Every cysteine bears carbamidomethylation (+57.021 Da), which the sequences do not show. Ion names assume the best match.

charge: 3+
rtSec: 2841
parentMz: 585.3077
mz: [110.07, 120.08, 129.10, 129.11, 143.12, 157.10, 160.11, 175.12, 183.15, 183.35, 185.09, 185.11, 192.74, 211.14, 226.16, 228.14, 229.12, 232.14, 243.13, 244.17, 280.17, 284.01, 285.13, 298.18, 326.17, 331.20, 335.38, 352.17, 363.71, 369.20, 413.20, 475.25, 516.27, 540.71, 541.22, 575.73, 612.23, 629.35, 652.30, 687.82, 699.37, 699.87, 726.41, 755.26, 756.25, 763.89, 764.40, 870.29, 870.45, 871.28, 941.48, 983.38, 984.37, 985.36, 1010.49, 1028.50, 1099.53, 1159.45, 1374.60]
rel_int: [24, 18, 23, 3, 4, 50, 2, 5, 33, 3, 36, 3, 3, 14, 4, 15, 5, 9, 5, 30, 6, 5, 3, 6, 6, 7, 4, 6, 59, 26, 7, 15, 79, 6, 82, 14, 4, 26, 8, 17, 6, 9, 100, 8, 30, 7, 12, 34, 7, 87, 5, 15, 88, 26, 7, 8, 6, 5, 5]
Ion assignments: 726.41 [y6], 516.27 [y4], 363.71 [y6^2], 369.20 [y3], 629.35 [y5], 110.07 [imm. H], 120.08 [imm. F], 228.14 [b3], 699.87 [y13^2 iso1], 232.14 [y2], 1028.50 [b11], 870.45 [y8], 763.89 [y14^2], 1010.49 [b11-18], 699.37 [y13^2], 1099.53 [y10], 352.17 [y3-17], 298.18 [int SPI], 280.17 [int SPI-18], 175.12 [y1], 941.48 [b10], 185.11 [y3^2]
What it could be:
1) GGLEGLKDNGSPIFHGR - 99%
Chemical formula: C76H120N24O24 | Error: +6.0 ppm | Cleavages seen: 11 of 16 | Protein's organism: Homo sapiens | Measured neutral mass: 1752.901 Da | Order not fixed by the main ion series: G1-L3, G5-K7, D8-N9

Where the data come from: Taxonomy: Homo sapiens. Precursor fragmentation: HCD.